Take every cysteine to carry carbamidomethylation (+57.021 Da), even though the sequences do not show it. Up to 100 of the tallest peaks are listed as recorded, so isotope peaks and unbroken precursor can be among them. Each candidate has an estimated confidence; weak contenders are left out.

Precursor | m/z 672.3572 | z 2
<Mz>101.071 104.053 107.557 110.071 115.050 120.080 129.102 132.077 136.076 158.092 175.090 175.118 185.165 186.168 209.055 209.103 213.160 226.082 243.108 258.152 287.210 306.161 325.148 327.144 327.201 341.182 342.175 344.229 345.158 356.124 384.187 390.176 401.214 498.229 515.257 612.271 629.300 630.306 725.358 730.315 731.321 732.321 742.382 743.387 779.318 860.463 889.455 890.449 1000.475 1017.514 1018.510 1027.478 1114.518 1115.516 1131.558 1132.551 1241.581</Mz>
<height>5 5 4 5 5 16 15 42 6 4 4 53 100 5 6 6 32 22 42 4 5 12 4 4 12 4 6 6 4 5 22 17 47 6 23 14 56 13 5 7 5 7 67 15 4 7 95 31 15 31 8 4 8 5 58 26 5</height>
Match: LVNQFLNNPER
P(correct): 0.99
Modifications: none | Molecular formula: C59H94N18O18 | Calculated mass: 1342.6993 Da | Mass error: +0.4 ppm | Share of listed intensity explained: 75% | Bond coverage: 8 of 10 | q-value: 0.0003 | Order taken from the database: L1-V2, P9-E10
Explained peaks: 175.118 -> y1 | 401.214 -> y3 | 515.257 -> y4 | 629.300 -> y5 | 742.382 -> y6 | 889.455 -> y7 | 1017.514 -> y8 | 1131.558 -> y9 | 213.160 -> b2 | 327.201 -> b3 | 158.092 -> y1-NH3 | 384.187 -> y3-NH3 | 498.229 -> y4-NH3 | 612.271 -> y5-NH3 | 725.358 -> y6-NH3 | 1000.475 -> y8-NH3 | 1114.518 -> y9-NH3 | 185.165 -> a2 | 243.108 -> internal NQ | 342.175 -> internal VNQ | 390.176 -> internal NQF | 101.071 -> immonium Q | 120.080 -> immonium F | 186.168 -> a2 M+1 | 630.306 -> y5 M+1 | 743.387 -> y6 M+1 | 1018.510 -> y8 M+1 | 1115.516 -> y9-NH3 M+1

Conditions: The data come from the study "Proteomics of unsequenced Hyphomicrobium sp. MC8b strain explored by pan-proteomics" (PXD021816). Taxonomy: Hyphomicrobium sp. MC8b. Sample conditions: strain: MC8b; material: cells; medium: mineral minimal medium; time: exponential phase; genome: PRJEB40967. enzyme=trypsin. The measurements were made on Q Exactive HF.